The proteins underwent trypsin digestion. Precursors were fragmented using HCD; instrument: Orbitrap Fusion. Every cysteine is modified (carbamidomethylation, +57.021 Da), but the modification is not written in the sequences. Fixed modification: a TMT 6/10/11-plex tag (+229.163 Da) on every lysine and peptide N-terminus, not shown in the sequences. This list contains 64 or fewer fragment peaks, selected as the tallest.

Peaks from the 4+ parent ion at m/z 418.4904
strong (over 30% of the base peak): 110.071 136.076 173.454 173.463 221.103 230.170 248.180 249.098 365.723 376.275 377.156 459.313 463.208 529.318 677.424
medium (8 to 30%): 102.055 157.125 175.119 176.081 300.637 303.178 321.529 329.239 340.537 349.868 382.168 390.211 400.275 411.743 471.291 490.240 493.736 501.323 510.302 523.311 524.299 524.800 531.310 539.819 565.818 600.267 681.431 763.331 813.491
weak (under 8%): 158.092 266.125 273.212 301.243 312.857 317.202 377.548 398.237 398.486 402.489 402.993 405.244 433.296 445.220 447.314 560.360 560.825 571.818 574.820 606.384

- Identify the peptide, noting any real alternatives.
  VAEHRPQTM[Oxidation]K
Confidence: 99%
Could also be: nothing close

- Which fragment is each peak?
  y(1) +K 376.275, y(2) +M[Oxidation] 523.311, y(7)++ 571.818, b(1) +V 329.239, b(2) +A 400.275, b(3) +E 529.318, b(5)++ +HR 411.743, b(7)++ +PQ 524.299, b(7)+++ 349.868, b(8)++ +T 574.820, y(2)-CH4SO 459.313, y(3)-CH4SO 560.360, y(7)-CH4SO++ 539.819, b(8)-H2O++ 565.818, a(1) 301.243, a(3) 501.323, parent-CH4SO++++ 402.489, E immonium 102.055, H immonium 110.071, tag ion 230.170, b(7)++ 13C 524.800

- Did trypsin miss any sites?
  No missed sites.

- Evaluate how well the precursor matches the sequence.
  The m/z should be 418.4908 in theory, so the error is -0.9 ppm.

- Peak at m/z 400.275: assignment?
  m/z 400.275 represents b(2), namely the first 2 residues (VA), charge 1+.

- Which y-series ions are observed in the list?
  y1, y2 and y7.